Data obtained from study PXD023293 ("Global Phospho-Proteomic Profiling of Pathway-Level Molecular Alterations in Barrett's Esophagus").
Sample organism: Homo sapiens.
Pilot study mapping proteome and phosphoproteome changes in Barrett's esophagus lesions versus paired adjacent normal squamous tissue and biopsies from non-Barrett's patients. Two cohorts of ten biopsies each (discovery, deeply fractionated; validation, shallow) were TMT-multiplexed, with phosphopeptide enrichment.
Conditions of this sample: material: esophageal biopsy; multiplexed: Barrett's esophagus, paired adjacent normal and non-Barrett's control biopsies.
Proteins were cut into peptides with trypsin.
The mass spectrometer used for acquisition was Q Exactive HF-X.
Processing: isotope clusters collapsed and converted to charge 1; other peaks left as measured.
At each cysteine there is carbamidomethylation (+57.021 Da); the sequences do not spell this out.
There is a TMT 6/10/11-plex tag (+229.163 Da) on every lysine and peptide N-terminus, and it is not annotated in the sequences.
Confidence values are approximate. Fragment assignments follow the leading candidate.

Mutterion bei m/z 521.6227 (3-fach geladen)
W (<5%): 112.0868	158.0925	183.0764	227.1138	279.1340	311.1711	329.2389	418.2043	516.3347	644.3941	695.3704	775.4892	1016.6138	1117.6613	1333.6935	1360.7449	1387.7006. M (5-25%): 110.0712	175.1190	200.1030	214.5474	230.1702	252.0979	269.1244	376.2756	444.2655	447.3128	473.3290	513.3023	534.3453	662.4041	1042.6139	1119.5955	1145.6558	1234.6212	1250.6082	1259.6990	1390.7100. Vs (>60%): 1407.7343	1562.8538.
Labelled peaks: [(112.0868, "R-NH3 immonium"), (158.0925, "y(1)-NH3+"), (175.1190, "y(1)+"), (230.1702, "tag ion"), (329.2389, "b(1)+"), (418.2043, "y(3)+"), (444.2655, "b(2)+"), (1016.6138, "b(5)+"), (1117.6613, "a(6)+"), (1119.5955, "y(7)+"), (1145.6558, "b(6)+"), (1234.6212, "y(8)+"), (1259.6990, "b(7)+"), (1562.8538, "precursor+")]
Shortlist:
  VDSQKENER (99%)
PTMs: only the fixed ones
Molecular formula: C59[13C]8H113N17[15N]2O23
Mass error: -0.2 ppm
Explained intensity: 48%
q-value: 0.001
Protein's organism: Homo sapiens
Specificity: one end was not made by the enzyme